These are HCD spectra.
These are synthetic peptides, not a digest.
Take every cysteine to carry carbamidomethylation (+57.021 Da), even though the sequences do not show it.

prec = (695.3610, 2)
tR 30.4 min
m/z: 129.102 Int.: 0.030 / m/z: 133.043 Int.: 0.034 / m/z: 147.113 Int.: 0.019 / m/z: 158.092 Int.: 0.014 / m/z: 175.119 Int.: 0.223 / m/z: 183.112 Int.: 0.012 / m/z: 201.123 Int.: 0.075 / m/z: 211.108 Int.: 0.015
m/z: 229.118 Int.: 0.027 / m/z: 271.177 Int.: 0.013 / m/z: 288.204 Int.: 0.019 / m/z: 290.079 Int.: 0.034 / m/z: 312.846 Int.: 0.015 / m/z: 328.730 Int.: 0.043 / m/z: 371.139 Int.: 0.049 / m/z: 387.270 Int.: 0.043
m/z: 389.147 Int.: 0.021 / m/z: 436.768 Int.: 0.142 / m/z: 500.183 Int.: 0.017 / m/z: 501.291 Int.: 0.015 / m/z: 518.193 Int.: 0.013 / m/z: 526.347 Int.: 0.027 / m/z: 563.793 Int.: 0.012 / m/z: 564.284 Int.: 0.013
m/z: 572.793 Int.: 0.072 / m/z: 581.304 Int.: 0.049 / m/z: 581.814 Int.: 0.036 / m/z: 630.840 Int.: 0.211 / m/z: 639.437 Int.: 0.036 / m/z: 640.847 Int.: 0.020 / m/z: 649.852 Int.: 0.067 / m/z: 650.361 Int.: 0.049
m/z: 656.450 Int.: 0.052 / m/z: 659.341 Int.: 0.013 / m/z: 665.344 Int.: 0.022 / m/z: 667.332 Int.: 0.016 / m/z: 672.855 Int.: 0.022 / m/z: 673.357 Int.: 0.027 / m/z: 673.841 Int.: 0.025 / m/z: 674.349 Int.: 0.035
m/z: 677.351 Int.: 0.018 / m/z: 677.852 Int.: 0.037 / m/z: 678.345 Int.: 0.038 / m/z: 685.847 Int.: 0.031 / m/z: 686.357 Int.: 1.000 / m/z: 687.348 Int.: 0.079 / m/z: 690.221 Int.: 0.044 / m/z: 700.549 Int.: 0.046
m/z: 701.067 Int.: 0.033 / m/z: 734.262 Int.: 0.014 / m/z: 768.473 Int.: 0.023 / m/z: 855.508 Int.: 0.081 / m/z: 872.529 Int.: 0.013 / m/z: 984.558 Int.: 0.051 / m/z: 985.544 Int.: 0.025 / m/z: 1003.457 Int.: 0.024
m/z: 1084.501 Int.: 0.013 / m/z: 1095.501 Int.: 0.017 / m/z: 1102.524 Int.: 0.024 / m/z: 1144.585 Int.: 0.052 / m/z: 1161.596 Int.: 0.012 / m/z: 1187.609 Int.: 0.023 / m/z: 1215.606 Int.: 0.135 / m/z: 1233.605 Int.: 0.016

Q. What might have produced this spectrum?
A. EVCESELRVLR (99%)

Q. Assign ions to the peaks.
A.
ion	m/z
Imm-C(cam)	133.04
y1-NH3	158.09
y1	175.12
a2	201.12
b2-H2O	211.11
b2	229.12
y2-NH3	271.18
y2	288.20
internal CE	290.08
y5^2	328.73
b3-H2O	371.14
y3	387.27
b3	389.15
y7^2	436.77
b4-H2O	500.18
y8^2	501.29
b4	518.19
y4-NH3	526.35
y9-NH3^2	572.79
y9^2	581.30
y10^2	630.84
y5-NH3	639.44
y5	656.45
prec-H2O^2	686.36
b6	734.26
y6-NH3	768.47
y7-NH3	855.51
y7	872.53
y8-NH3	984.56
b8	1003.46
b9-H2O	1084.50
b9	1102.52
y9-NH3	1144.59
y9	1161.60
a10	1187.61
b10	1215.61